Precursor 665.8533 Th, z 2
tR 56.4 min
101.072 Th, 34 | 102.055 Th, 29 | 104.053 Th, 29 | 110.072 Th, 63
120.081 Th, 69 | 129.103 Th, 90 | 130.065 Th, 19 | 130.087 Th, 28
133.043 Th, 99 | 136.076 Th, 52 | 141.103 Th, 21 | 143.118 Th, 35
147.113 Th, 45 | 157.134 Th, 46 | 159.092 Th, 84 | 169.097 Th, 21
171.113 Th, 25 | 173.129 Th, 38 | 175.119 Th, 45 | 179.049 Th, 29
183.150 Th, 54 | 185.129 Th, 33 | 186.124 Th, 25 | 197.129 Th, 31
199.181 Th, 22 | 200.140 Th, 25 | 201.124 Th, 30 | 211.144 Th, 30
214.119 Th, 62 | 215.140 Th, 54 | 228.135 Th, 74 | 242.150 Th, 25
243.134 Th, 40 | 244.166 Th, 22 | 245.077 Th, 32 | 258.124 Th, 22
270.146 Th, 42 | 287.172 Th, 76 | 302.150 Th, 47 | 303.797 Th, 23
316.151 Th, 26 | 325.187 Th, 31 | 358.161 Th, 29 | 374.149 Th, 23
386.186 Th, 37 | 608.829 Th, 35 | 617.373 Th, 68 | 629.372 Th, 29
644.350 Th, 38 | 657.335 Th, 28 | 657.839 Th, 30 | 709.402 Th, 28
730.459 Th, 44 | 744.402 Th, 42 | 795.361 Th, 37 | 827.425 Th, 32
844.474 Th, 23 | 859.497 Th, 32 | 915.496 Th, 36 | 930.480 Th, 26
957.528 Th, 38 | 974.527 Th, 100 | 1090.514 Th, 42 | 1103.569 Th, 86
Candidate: (+43.01)-ALEDEINSLRK (confidence 0.80)
Precursor neutral mass: 1329.692 Da
Assignments: 974.527 -> y8, 129.103 -> y1-H2O, 1103.569 -> y9, 228.135 -> b2, 617.373 -> y5, 147.113 -> y1, 730.459 -> y6, 608.829 -> y10²⁺, 859.497 -> y7, 657.839 -> p-NH3²⁺ iso1, 102.055 -> E immonium, 358.161 -> internal LED, 657.335 -> p-NH3²⁺, 130.087 -> y1-NH3, 200.140 -> a2

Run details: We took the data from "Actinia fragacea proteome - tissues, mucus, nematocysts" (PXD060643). Sample from Actinia fragacea. Sample details: extract: SDT buffer protein extract, trypsin digest. The sample was digested using trypsin. Run on Q Exactive HF, fragmented with HCD.